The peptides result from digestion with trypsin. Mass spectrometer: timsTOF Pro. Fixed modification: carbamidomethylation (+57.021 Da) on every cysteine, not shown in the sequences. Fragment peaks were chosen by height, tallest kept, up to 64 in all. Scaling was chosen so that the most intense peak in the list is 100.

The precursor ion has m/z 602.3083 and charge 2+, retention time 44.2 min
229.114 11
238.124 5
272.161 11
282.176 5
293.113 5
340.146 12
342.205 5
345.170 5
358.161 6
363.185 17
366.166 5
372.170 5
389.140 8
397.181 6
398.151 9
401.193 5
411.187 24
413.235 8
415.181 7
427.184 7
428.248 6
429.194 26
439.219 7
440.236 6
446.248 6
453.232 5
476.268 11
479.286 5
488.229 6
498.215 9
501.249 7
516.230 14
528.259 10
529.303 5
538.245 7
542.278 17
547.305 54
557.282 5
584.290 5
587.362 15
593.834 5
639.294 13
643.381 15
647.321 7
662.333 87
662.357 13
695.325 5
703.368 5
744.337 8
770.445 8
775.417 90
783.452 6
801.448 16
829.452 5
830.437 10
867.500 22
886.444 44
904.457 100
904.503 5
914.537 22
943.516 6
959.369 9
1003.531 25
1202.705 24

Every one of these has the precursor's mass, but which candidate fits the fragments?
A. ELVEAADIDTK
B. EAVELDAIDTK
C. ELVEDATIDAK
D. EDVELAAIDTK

Candidate B, EAVELDAIDTK.

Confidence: 0.99
Fragment ions: 363.185 (y3) | 476.268 (y4) | 547.305 (y5) | 662.333 (y6) | 775.417 (y7) | 904.457 (y8) | 1003.531 (y9) | 429.194 (b4) | 542.278 (b5) | 345.170 (y3-18) | 886.444 (y8-18) | 411.187 (b4-18) | 639.294 (b6-18) | 272.161 (a3) | 340.146 (internal ELD-18) | 358.161 (internal ELD) | 413.235 (internal AVEL) | 415.181 (internal DAID)